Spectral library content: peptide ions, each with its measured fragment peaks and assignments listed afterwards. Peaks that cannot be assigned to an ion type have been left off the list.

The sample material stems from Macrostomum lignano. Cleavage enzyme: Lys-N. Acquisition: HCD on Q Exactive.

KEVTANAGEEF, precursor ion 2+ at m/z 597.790
101.072(8) int AG-CO
102.056(47) imm(E)
120.081(100) imm(F)
129.066(6) int AG
155.082(4) int TA-H2O
159.077(12) int GE-CO
166.087(86) y1
173.092(6) int TA
186.087(9) int AN
187.072(22) int GE
201.124(6) int VT
231.098(4) int EE-CO
240.135(11) b2-H2O
241.082(10) int EE-H2O
258.109(6) int AGE
258.145(7) b2
259.093(9) int EE
277.119(66) y2-H2O
287.136(4) int TAN
295.128(5) y2
298.104(4) int GEE-H2O
316.114(7) int GEE
339.203(7) b3-H2O
357.214(14) b3
357.693(5) b7++
358.173(5) int TANA
387.151(4) int AGEE
440.251(5) b4-H2O
458.262(6) b4
529.300(9) b5
626.321(6) b6-NH3
643.345(11) b6
697.355(5) b7-NH3
714.379(11) b7
771.402(12) b8
883.419(4) b9-NH3
900.444(18) b9
1029.487(8) b10
Certainty: highly likely

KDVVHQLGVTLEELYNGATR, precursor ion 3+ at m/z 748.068
101.072(11) imm(Q)
101.108(14) a1
102.056(11) imm(E)
110.072(20) imm(H)
136.076(47) imm(Y)
175.119(16) y1
187.144(26) int TL-CO
197.129(8) int TL-H2O
215.139(27) int TL
226.119(32) b2-H2O
242.150(21) int QL
243.134(14) int LE
244.129(10) b2
259.093(12) int EE
266.126(9) int HQ
354.196(13) b6++
372.177(13) int LEE
404.226(29) y4
439.249(23) b8++
442.267(9) b4
488.783(19) b9++
501.240(9) y5-NH3
518.269(55) y5
530.302(35) b10-H2O++
539.307(22) b10++
579.328(17) b5
586.850(10) b11-H2O++
595.850(11) b11++
660.373(14) b12++
681.333(100) y6
707.385(11) b6
724.892(13) b13++
794.416(52) y7
820.468(14) b7
877.492(11) b8
923.459(52) y8
976.559(19) b9
1052.502(55) y9
1059.600(9) b10-H2O
1077.607(13) b10
1165.588(17) y10
1266.635(14) y11
Certainty: almost certain

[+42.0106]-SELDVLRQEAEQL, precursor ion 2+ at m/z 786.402
101.072(31) imm(Q)
102.056(47) a1
130.050(38) b1
132.102(18) y1
173.092(11) int EA-CO
201.087(22) int EA
240.098(38) int QE-H2O
241.082(100) b2-H2O
242.150(81) y2-H2O
243.134(68) y2-NH3
258.109(19) int QE
259.093(35) b2
260.161(33) y2
329.146(11) int QEA
340.151(13) int ELD-H2O
344.182(13) a3
354.166(16) b3-H2O
358.161(23) int ELD
371.193(6) y3-H2O
372.177(42) b3
414.209(6) int RQE
469.193(9) b4-H2O
487.204(56) b4
527.294(6) int LRQE
586.273(19) b5
855.454(34) b7
873.443(23) y7
969.502(7) y8-NH3
983.517(15) b8
986.527(23) y8
1084.565(17) a9
1085.587(15) y9
1112.559(54) b9
1155.604(11) a10
1183.597(48) b10
1200.624(22) y10
1284.644(25) a11
1312.640(54) b11
Certainty: almost certain

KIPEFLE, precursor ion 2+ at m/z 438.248
102.056(21) imm(E)
120.081(100) imm(F)
130.050(33) y1-H2O
148.061(76) y1
214.192(6) a2
224.176(3) b2-H2O
242.187(6) b2
261.145(13) y2
340.187(2) int IPE
356.161(2) int PEF-H2O
374.171(86) int PEF
468.282(9) b4
487.256(18) int IPEF
587.356(16) a5
598.324(8) b5-NH3
615.351(10) b5
634.309(2) y5
Certainty: almost certain

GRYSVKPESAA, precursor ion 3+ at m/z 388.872
102.056(34) imm(E)
112.087(17) imm(R-NH3)
136.076(89) imm(Y)
161.092(31) y2
197.104(35) b2-NH3
214.130(28) b2
296.124(33) int PES-H2O
314.135(53) int PES
377.194(11) b3
385.173(15) int PESA
394.725(13) b7++
436.231(11) a4
450.242(12) b8-H2O++
459.247(20) b8++
464.226(40) b4
493.757(28) b9-H2O++
502.762(18) b9++
535.300(88) a5
563.294(100) b5
691.390(88) b6
Certainty: almost certain

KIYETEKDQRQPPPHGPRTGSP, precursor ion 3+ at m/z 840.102
101.108(11) a1
110.072(13) imm(H)
116.071(9) y1
136.076(9) imm(Y)
214.192(8) a2
224.176(8) b2-H2O
225.160(8) b2-NH3
242.187(15) b2
387.240(7) b3-H2O
388.228(5) b3-NH3
501.761(6) y10++
550.288(22) y11++
646.337(8) b10++
671.349(12) y7
710.365(13) b11++
747.390(6) y14-H2O++
747.886(21) y14-NH3++
756.396(100) y14++
758.891(9) b12++
759.706(27) y20+++
764.383(8) b6
797.403(17) y21+++
813.908(8) y15++
814.411(11) y15++ 13C
834.093(14) p-H2O+++
834.426(41) p-NH3+++
877.957(18) y16++
905.461(11) y9
942.479(9) y17++
989.495(8) b8-H2O
993.000(22) y18++
993.505(30) y18++ 13C
1002.512(13) y10
1007.505(16) b8
1048.515(7) y19-H2O++
1057.524(30) y19++
1099.568(16) y11
1130.051(6) y20-H2O++
1130.549(13) y20-NH3++
1139.056(86) y20++
1187.089(6) y21-NH3++
1195.597(23) y21++
Certainty: almost certain